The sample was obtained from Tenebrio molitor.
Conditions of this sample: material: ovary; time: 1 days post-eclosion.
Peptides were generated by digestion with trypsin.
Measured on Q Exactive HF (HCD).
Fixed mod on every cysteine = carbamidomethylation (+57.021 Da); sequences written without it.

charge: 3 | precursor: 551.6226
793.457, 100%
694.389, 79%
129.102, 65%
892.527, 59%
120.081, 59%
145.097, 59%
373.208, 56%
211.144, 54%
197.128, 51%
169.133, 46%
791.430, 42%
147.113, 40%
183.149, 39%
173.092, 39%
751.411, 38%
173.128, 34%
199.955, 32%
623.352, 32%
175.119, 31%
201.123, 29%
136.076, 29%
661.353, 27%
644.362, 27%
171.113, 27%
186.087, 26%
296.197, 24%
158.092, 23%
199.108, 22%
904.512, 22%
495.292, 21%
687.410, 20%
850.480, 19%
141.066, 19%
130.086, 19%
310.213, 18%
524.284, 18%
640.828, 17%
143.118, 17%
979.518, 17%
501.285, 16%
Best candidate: TATVTAEEVSDFVKR (90%)
Mods: none
Molecular formula: C71H117N19O26
Precursor mass error: +2.6 ppm
Matched intensity: 25%
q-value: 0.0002
Species: Tenebrio molitor
Neutral mass: 1651.846 Da
Ions assigned: {"y1": 175.12, "y6": 751.41, "y7": 850.48, "y8": 979.52, "y11^2": 640.83, "b2": 173.09, "b4": 373.21, "y1-NH3": 158.09, "a2": 145.10, "imm. F": 120.08}
Further peaks fit a co-eluting peptide: LPVVAATIYR (2+), giving b2 211.14, b3 310.21, y5 623.35, y6 694.39, y7 793.46, y8 892.53